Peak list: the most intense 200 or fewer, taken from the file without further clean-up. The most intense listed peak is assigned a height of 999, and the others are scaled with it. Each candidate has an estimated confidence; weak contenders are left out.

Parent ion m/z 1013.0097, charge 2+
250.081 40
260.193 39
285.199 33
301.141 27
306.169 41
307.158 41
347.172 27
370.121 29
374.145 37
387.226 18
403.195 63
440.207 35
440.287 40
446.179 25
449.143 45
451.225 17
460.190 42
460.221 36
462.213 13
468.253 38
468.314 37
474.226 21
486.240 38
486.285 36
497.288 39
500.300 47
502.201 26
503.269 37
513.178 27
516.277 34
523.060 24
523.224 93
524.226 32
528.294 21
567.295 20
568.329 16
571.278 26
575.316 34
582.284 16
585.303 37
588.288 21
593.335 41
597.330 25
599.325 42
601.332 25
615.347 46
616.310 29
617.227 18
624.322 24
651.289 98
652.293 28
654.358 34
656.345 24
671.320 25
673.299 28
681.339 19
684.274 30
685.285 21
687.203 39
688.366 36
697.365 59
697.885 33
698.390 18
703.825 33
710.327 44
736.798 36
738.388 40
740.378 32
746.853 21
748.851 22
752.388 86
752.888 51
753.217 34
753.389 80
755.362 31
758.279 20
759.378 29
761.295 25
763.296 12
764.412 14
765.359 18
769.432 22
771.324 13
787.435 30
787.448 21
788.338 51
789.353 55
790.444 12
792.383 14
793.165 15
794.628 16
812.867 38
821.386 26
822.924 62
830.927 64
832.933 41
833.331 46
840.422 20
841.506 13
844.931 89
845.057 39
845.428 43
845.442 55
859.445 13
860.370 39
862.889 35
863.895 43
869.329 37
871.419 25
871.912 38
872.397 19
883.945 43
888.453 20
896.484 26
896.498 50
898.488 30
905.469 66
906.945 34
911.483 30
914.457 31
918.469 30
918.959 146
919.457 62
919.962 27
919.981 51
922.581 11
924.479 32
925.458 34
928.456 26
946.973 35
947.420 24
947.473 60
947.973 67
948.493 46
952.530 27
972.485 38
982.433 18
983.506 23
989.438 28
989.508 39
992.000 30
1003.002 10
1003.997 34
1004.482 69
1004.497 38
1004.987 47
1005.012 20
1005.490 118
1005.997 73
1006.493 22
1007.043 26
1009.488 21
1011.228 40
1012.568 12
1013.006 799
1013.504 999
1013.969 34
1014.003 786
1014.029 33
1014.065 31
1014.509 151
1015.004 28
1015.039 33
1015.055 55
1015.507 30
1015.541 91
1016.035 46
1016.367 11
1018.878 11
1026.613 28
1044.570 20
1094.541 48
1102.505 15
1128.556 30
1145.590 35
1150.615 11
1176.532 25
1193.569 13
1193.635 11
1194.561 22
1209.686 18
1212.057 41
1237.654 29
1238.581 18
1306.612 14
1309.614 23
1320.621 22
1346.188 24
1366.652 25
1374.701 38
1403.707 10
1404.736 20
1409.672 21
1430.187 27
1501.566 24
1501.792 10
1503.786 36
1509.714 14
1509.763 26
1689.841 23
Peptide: LGITMTVAHELAHQWFGN, 98%
Monoisotopic mass: 2023.9938 Da
Precursor error: +5.4 ppm
Intensity explained: 17%
Cleavages seen: 12 of 17
Organism: Homo sapiens
Precursor neutral mass: 2024.005 Da
Peptide ends: one end was not made by the enzyme
Stretches of unproven order: L1-I3, T4-M5, T6-V7, L11-A12
Peak annotations: 523.22 [y4] | 651.29 [y5] | 788.34 [y6] | 972.49 [y8] | 1238.58 [y10] | 1309.61 [y11] | 1509.71 [y13] | 755.36 [y13++] | 871.42 [y15++] | 516.28 [b5] | 787.44 [b8] | 924.48 [b9] | 1237.65 [b12] | 1374.70 [b13] | 844.93 [b15++] | 918.47 [b16++] | 946.97 [b17++] | 771.32 [y6-NH3] | 746.85 [y13-NH3++] | 862.89 [y15-NH3++] | 918.96 [y16-H2O++] | 947.47 [y17-H2O++] | 599.33 [b6-H2O] | 769.43 [b8-H2O] | 896.50 [a9] | 1004.00 [precursor-H2O++] | 1004.48 [precursor-NH3++] | 451.23 [int AHEL] | 462.21 [int QWF] | 524.23 [y4 iso1] | 652.29 [y5 iso1] | 845.43 [b15++ iso1] | 871.91 [y15++ iso1] | 919.46 [y16-H2O++ iso1] | 919.96 [y16-H2O++ iso2] | 947.97 [y17-H2O++ iso1] | 1004.50 [precursor-H2O++ iso1] | 1004.99 [precursor-NH3++ iso1]

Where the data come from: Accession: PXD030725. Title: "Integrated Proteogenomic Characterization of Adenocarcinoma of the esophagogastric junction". Taxonomy: Homo sapiens. The sample: material: esophagogastric junction tissue. Proteins were proteolysed with trypsin. For these measurements the instrument was autoflex.